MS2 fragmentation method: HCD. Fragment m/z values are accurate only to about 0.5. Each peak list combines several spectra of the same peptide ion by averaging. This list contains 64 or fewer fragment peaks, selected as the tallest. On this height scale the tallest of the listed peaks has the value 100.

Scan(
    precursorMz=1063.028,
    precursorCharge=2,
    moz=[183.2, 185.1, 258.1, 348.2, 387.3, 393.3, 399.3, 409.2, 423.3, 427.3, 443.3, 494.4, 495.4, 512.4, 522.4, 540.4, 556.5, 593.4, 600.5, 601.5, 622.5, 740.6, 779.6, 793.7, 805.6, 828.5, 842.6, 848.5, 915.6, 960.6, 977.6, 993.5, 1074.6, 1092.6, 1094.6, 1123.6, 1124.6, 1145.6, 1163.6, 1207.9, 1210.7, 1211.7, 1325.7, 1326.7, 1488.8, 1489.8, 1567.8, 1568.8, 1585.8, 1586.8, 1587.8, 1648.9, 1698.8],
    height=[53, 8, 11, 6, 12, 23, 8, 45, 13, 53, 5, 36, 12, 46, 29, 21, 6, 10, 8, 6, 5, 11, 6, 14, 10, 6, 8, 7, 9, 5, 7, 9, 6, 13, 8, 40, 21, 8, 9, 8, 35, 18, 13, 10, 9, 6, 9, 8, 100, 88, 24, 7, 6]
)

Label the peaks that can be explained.
423.3: y3+, 494.4: y4+, 593.4: y5+, 740.6: y6+, 1123.6: y10+, 1210.7: y11+, 1325.7: y12+, 1488.8: y13+, 1585.8: y14+, 793.7: y14++, 1698.8: y15+, 427.3: b4+, 540.4: b5+, 915.6: b8+, 1567.8: y14-H2O+, 409.2: b4-H2O+, 522.4: b5-H2O+, 183.2: a2+, 399.3: a4+, 512.4: a5+, 495.4: y4+ isotope, 1124.6: y10+ isotope, 1211.7: y11+ isotope, 1326.7: y12+ isotope, 1489.8: y13+ isotope, 1586.8: y14+ isotope

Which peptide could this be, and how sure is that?
PLESLPYDSPGQTFVAFEK
Confidence: confident

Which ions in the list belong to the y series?
y3, y4, y5, y6, y10, y11, y12, y13, y14 and y15.